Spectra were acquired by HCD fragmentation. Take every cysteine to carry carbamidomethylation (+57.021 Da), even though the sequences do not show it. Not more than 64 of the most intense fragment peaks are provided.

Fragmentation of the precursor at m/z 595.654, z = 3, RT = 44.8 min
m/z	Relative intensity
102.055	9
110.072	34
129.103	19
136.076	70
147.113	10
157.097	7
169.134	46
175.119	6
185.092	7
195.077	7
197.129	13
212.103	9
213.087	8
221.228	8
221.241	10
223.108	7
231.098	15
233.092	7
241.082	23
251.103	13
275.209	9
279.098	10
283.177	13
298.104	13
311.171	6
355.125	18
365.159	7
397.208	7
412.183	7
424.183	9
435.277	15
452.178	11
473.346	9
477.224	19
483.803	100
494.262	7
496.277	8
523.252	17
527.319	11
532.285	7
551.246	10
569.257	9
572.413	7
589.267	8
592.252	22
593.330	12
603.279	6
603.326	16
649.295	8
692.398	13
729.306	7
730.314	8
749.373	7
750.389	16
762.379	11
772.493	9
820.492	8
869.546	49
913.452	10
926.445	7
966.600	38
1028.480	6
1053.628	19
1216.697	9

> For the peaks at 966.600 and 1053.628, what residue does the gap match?
The gap comes to 87.028. The residue that fits is serine (S), residue mass 87.032.

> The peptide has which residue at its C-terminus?
Lysine, K.

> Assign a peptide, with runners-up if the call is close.
EEGGPVYSPPAEVVVKK
ID confidence: secure, 99%
Runners-up: n/a

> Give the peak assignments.
102.055  a(1)
129.103  y(1)-H2O
136.076  Y immonium
147.113  y(1)
157.097  int SP-CO
169.134  int PV-CO
185.092  int SP
197.129  int PV
212.103  int GGP
223.108  int YS-CO
231.098  a(2)
233.092  int YS-H2O
241.082  b(2)-H2O
251.103  int YS
275.209  y(2)
298.104  b(3)-H2O
311.171  int GGPV
355.125  b(4)-H2O
397.208  int PAEV
435.277  y(8)++
452.178  b(5)-H2O
473.346  y(4)
483.803  y(9)++
494.262  int PPAEV
496.277  int PAEVV
527.319  y(10)++
551.246  b(6)-H2O
569.257  b(6)
572.413  y(5)
593.330  int PPAEVV
772.493  y(7)
869.546  y(8)
966.600  y(9)
1053.628  y(10)
1216.697  y(11)